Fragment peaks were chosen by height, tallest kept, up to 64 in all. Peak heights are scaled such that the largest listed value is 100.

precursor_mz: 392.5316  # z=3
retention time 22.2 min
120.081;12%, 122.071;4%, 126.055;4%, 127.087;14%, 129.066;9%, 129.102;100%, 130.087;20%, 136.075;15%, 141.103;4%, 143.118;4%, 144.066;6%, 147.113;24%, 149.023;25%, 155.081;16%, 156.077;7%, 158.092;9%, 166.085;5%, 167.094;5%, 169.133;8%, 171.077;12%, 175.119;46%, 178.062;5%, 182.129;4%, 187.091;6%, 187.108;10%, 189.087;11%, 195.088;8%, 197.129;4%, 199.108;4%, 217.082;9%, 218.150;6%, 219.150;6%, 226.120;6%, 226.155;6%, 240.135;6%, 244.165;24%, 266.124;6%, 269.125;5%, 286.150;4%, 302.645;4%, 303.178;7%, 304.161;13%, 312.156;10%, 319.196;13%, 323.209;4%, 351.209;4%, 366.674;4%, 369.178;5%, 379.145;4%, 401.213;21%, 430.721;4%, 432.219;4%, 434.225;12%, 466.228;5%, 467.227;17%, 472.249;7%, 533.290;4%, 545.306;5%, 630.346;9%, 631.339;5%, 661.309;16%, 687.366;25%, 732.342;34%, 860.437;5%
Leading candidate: TDVKAGHYER
Confidence: secure, 99%
Lower-ranked matches: none in contention
PTMs: none
Monoisotopic mass: 1174.5731 Da
Matched intensity: 28%
Cleavages seen: 8 of 9
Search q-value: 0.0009
Observed mass: 1174.573 Da
Order not shown by the fragments: T1-D2
What each peak is:
136.075 Imm-Y
158.092 y1-NH3
175.119 y1
189.087 a2
217.082 b2
266.124 internal AGH
286.150 y2-H2O
302.645 y4 2+
304.161 y2
366.674 y6 2+
430.721 y7 2+
467.227 y3
661.309 y5
732.342 y6
860.437 y7

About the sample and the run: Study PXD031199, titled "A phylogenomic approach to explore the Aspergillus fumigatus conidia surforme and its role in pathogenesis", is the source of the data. Experimental condition: material: conidial surface peptides (trypsin shaving); medium: potato dextrose agar. Digestion of the proteins employed trypsin. For these measurements the instrument was Q Exactive HF.